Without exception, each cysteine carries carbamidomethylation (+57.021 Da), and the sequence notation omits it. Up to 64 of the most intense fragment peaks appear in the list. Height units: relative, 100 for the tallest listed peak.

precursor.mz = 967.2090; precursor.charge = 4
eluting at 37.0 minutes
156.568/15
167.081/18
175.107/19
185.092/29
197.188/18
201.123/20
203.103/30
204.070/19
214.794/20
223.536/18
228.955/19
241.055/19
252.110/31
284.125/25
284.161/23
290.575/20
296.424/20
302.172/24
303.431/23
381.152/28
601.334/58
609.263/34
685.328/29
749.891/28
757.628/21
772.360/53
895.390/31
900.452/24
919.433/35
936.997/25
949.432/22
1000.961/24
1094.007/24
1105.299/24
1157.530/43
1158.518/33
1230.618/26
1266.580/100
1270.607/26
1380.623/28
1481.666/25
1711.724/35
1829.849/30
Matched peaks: b2 (252.110), b3 (381.152), b5 (609.263), y5 (685.328), y6 (772.360), b8 (895.390), y7 (919.433), b10 (1157.530), y10 (1266.580), b11 (1270.607), y11 (1380.623), y12 (1481.666)
Call: NHEVEANTYVLKPGDQFGGSQITNPSYFSP[Oxidation]AYYR, 35%; or anything else, 65%
Neutral mass: 3864.807 Da

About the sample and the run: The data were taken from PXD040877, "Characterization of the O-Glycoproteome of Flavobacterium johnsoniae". The sample analysed here came from Flavobacterium johnsoniae UW101. Conditions of this sample: strain: UW101; extract: SDS-PAGE gel bands, trypsin digest. Protein digestion was performed with trypsin. Run on Orbitrap Fusion Lumos.